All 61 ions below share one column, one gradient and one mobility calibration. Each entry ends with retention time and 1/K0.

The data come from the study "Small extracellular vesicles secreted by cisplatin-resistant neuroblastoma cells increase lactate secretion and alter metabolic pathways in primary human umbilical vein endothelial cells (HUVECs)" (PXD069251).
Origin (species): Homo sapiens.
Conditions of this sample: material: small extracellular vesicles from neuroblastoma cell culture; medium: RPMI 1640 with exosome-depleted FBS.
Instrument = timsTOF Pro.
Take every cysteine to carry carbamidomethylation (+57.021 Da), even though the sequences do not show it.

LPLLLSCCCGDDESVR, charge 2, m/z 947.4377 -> 1/K0 1.127, RT 37.5 min
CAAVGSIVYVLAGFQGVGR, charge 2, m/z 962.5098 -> 1/K0 1.241, RT 56.3 min
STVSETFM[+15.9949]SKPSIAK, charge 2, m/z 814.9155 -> 1/K0 1.072, RT 19.1 min
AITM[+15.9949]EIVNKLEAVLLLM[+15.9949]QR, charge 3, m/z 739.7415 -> 1/K0 1.000, RT 56.0 min
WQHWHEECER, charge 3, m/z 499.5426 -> 1/K0 0.774, RT 11.1 min
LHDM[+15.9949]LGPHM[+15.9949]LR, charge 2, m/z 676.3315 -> 1/K0 0.983, RT 12.2 min
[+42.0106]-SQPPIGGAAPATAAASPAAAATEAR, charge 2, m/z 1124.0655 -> 1/K0 1.265, RT 32.6 min
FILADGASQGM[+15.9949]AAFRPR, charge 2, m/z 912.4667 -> 1/K0 1.213, RT 29.6 min
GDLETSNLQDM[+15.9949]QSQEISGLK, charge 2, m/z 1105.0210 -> 1/K0 1.192, RT 28.9 min
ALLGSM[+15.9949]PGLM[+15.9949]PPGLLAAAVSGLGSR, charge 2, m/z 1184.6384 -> 1/K0 1.314, RT 55.6 min
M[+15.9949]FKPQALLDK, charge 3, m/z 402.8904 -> 1/K0 0.775, RT 24.0 min
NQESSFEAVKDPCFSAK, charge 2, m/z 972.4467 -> 1/K0 1.203, RT 24.2 min
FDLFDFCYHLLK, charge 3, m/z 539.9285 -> 1/K0 0.828, RT 52.5 min
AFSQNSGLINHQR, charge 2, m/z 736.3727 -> 1/K0 1.034, RT 14.1 min
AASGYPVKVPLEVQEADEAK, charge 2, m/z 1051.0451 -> 1/K0 1.208, RT 30.6 min
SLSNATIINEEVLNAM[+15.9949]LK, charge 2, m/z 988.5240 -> 1/K0 1.154, RT 41.8 min
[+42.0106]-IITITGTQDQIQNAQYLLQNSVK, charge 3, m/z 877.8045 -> 1/K0 1.078, RT 56.6 min
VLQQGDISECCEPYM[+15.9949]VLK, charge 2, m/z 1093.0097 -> 1/K0 1.192, RT 32.5 min
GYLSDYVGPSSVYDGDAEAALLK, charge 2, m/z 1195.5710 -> 1/K0 1.259, RT 46.6 min
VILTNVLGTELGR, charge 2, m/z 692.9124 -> 1/K0 1.009, RT 42.7 min
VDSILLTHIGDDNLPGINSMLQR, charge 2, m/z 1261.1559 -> 1/K0 1.358, RT 49.0 min
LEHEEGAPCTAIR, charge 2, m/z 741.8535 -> 1/K0 0.990, RT 13.6 min
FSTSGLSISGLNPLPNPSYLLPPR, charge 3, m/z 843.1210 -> 1/K0 0.962, RT 55.3 min
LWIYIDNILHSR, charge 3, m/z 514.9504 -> 1/K0 0.834, RT 47.3 min
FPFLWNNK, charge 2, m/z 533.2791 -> 1/K0 0.854, RT 42.0 min
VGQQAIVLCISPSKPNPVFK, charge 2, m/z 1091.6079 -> 1/K0 1.307, RT 36.6 min
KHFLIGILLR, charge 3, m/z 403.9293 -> 1/K0 0.750, RT 34.5 min
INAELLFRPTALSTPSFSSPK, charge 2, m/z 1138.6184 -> 1/K0 1.303, RT 44.0 min
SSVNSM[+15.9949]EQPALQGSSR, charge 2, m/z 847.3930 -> 1/K0 1.046, RT 13.5 min
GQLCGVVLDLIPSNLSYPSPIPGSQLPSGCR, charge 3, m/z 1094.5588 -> 1/K0 1.062, RT 57.6 min
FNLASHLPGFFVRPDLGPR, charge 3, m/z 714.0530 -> 1/K0 0.953, RT 44.4 min
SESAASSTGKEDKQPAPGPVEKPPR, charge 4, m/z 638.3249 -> 1/K0 0.968, RT 10.2 min
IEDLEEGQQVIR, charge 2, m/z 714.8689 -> 1/K0 0.982, RT 25.9 min
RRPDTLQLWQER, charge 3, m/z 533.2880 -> 1/K0 0.788, RT 22.0 min
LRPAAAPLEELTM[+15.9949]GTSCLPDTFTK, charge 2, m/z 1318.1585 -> 1/K0 1.342, RT 43.6 min
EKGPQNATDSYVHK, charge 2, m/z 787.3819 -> 1/K0 1.027, RT 9.9 min
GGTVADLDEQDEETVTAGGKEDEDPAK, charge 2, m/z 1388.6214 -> 1/K0 1.297, RT 24.2 min
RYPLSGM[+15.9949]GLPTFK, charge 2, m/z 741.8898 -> 1/K0 1.013, RT 30.0 min
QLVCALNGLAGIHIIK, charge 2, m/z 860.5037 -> 1/K0 1.156, RT 43.2 min
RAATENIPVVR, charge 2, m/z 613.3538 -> 1/K0 0.898, RT 16.3 min
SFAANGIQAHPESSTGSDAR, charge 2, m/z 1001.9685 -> 1/K0 1.153, RT 16.1 min
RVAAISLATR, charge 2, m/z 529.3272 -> 1/K0 0.853, RT 17.0 min
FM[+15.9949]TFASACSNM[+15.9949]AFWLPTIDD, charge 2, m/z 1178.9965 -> 1/K0 1.258, RT 57.2 min
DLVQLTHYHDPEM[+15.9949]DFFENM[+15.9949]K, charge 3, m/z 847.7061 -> 1/K0 0.993, RT 37.9 min
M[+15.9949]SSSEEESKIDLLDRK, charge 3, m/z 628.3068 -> 1/K0 0.879, RT 19.3 min
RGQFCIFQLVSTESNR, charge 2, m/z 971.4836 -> 1/K0 1.144, RT 41.0 min
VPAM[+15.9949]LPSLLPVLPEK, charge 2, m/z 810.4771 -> 1/K0 1.074, RT 49.1 min
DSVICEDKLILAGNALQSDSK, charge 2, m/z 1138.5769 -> 1/K0 1.244, RT 38.7 min
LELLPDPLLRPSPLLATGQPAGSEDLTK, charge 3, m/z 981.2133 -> 1/K0 1.016, RT 51.8 min
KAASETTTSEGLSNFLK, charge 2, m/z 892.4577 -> 1/K0 1.110, RT 28.5 min
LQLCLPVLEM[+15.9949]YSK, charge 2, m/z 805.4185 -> 1/K0 1.059, RT 48.6 min
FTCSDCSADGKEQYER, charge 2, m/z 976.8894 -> 1/K0 1.118, RT 11.8 min
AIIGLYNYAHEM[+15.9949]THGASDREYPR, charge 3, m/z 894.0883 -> 1/K0 1.075, RT 24.7 min
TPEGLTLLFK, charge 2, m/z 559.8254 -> 1/K0 0.875, RT 43.3 min
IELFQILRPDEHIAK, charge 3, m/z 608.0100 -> 1/K0 0.876, RT 39.8 min
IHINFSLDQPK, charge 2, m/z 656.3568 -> 1/K0 0.986, RT 30.2 min
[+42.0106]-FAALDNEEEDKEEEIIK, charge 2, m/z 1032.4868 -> 1/K0 1.292, RT 38.4 min
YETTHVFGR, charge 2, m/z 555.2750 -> 1/K0 0.880, RT 15.2 min
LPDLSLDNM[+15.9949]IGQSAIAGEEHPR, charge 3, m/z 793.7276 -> 1/K0 1.045, RT 36.6 min
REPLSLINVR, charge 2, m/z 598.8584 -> 1/K0 0.922, RT 27.4 min
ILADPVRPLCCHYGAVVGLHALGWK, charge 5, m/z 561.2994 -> 1/K0 0.901, RT 39.8 min